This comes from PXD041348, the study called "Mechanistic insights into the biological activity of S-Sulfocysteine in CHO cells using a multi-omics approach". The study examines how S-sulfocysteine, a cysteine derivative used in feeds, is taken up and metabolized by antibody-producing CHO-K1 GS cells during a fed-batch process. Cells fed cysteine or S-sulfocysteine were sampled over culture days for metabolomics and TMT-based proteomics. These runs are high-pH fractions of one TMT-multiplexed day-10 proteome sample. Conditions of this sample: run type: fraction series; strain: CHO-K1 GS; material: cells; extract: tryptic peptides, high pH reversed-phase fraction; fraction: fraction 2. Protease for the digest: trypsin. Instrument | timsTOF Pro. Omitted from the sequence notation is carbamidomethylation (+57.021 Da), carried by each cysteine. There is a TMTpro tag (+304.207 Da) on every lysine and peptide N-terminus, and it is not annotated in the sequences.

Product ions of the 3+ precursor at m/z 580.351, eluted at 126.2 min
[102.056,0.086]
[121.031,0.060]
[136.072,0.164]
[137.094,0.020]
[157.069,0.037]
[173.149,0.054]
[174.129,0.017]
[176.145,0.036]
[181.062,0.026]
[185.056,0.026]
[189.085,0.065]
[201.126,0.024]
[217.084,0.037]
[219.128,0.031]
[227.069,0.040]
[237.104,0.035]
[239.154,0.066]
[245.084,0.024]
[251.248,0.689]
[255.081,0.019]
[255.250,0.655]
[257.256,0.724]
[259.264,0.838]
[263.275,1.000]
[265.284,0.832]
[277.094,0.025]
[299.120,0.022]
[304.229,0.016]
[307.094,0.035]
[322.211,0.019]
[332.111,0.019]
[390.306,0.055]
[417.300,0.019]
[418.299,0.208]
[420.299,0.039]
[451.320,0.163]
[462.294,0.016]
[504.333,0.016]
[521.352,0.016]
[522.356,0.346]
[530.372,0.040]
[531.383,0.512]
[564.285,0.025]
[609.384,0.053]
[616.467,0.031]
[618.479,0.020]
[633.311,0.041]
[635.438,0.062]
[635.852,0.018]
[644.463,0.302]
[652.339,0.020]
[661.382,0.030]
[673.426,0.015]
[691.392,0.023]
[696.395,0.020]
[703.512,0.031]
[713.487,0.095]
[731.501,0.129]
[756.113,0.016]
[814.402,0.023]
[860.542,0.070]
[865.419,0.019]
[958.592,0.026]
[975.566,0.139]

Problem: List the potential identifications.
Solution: LLLSEDEIAK [0.99]

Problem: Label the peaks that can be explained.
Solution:
b2+: 531.383
y2+: 522.356
b3+: 644.463
b1+: 418.299
y1+: 451.320
b6+: 975.566
b4+: 731.501
b4-H2O+: 713.487
immonium E: 102.056
b5+: 860.542
y3+: 635.438
a1+: 390.306
a3+: 616.467
y9++: 661.382
int(SED): 332.111

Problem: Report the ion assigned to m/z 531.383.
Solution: m/z: 531.383 | Ion: b2+ | Description: the first 2 residues (LL), charge 1+

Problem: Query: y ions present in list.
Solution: y1, y2, y3 and y9.